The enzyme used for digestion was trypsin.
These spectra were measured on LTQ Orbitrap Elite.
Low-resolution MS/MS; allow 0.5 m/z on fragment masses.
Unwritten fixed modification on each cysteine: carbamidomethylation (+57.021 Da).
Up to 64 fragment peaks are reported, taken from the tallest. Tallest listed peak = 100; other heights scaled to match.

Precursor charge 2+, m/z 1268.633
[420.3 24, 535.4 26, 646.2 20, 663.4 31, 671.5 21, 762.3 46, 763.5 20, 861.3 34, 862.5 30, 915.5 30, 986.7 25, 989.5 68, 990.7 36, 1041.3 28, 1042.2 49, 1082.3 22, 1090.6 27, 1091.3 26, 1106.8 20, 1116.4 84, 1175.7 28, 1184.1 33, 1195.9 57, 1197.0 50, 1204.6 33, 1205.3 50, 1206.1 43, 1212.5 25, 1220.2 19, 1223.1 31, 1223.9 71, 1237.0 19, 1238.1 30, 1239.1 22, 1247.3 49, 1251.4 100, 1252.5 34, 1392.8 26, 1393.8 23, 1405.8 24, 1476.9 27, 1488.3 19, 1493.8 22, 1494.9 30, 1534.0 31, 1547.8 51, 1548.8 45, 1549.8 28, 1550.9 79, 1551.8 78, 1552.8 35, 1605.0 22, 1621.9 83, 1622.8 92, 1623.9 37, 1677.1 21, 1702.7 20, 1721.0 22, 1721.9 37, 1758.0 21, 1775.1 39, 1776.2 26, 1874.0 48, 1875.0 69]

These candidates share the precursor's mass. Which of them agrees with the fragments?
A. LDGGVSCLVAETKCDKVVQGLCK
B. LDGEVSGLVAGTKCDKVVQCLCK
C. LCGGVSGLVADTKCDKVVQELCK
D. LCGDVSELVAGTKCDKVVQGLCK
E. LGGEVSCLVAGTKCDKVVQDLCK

Option E, LGGEVSCLVAGTKCDKVVQDLCK.

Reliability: 99%
Annotated peaks: 420.3 [y3] | 535.4 [y4] | 663.4 [y5] | 762.3 [y6] | 763.5 [y6 isotope] | 861.3 [y7 or y15^2+] | 915.5 [b9] | 986.7 [b10] | 989.5 [y8] | 990.7 [y8 isotope] | 1041.3 [y18^2+] | 1090.6 [y19^2+] | 1195.9 [b22^2+] | 1212.5 [y22^2+] | 1392.8 [y11] | 1393.8 [y11 isotope] | 1476.9 [y12-NH3] | 1493.8 [y12] | 1547.8 [b15] | 1548.8 [b15 isotope] | 1550.9 [y13] | 1551.8 [y13 isotope] | 1621.9 [y14] | 1622.8 [y14 isotope] | 1721.0 [y15] | 1758.0 [b17-NH3] | 1775.1 [b17] | 1776.2 [b17 isotope] | 1874.0 [b18] | 1875.0 [b18 isotope]